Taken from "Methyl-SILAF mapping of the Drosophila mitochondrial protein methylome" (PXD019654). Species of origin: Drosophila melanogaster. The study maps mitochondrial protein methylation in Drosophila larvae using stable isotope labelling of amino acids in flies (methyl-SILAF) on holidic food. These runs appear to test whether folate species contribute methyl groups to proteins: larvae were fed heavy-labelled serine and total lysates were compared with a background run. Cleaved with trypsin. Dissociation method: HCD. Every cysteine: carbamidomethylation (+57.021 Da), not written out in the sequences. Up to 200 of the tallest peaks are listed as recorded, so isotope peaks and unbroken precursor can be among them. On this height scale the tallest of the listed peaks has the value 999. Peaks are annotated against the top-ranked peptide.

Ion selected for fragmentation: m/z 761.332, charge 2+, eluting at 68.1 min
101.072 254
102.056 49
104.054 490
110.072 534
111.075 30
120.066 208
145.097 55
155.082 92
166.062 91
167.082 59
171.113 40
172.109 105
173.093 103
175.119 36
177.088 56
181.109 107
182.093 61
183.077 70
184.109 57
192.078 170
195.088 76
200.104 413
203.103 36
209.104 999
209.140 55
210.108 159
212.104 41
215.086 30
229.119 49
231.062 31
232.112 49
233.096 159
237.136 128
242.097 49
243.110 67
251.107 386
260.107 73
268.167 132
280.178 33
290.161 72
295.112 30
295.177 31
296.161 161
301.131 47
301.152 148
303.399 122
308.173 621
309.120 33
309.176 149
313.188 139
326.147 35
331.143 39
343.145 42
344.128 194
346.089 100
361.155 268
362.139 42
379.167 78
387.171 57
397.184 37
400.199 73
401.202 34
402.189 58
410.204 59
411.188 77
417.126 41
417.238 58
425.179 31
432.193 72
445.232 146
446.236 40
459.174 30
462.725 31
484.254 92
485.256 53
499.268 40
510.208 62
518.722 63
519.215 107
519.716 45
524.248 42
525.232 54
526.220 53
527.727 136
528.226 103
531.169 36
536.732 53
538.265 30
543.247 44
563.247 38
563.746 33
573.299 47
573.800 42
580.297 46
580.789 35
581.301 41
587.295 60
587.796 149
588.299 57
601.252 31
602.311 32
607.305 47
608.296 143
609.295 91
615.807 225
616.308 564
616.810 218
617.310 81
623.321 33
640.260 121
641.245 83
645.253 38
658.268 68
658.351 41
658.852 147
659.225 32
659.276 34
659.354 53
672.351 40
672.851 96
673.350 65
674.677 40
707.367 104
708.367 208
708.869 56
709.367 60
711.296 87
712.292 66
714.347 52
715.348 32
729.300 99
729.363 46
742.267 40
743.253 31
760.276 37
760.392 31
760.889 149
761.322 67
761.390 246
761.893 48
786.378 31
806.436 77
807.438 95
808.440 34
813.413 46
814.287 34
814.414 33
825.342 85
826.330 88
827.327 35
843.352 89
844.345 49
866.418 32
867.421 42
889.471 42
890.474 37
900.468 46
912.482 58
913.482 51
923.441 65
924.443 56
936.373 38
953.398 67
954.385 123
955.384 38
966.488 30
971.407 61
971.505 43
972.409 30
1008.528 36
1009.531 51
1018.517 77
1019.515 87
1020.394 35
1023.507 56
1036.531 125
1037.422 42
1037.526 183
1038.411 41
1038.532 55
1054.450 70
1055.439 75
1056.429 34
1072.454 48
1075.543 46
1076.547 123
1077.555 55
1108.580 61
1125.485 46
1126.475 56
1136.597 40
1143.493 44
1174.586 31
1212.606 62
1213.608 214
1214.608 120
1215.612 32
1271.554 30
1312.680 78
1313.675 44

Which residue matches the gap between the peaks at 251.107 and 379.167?
Observed 128.060, residue mass 128.059, matched to glutamine (Q).

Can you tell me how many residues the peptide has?
Its length is 14 residues.

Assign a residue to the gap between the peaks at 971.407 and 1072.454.
Between the peaks lies a gap of 101.047, matching threonine (T), for which the residue mass is 101.048.

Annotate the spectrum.
101.072 is a1, 102.056 is y1-H2O, 104.054 is imm(M), 120.066 is y1, 172.109 is a2, 182.093 is b2-H2O, 183.077 is b2-NH3, 200.104 is b2, 233.096 is y2-H2O, 251.107 is y2, 295.177 is b3-H2O, 296.161 is b3-NH3, 301.152 is int(QTA), 313.188 is b3, 331.143 is int(AQM), 346.089 is int(DDD), 361.155 is y3-H2O, 362.139 is y3-NH3, 379.167 is y3, 410.204 is b4-H2O, 411.188 is b4-NH3, 417.126 is int(DDDA), 432.193 is y4-H2O, 459.174 is int(IDDD), 525.232 is b5-H2O, 526.220 is b5-NH3, 543.247 is b5, 640.260 is b6-H2O, 641.245 is b6-NH3, 658.268 is b6, 711.296 is b7-H2O, 729.300 is b7, 825.342 is b8-H2O, 826.330 is b8-NH3, 827.327 is b8-NH3 isotope, 843.352 is b8, 953.398 is b9-H2O, 954.385 is b9-NH3, 955.384 is b9-NH3 isotope, 971.407 is b9, 972.409 is b9 isotope, 1054.450 is b10-H2O, 1055.439 is b10-NH3, 1072.454 is b10, 1125.485 is b11-H2O, 1126.475 is b11-NH3, 1143.493 is b11, 1271.554 is b12

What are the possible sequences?
QAIDDDANQTAQMT
Chance of being right: 99%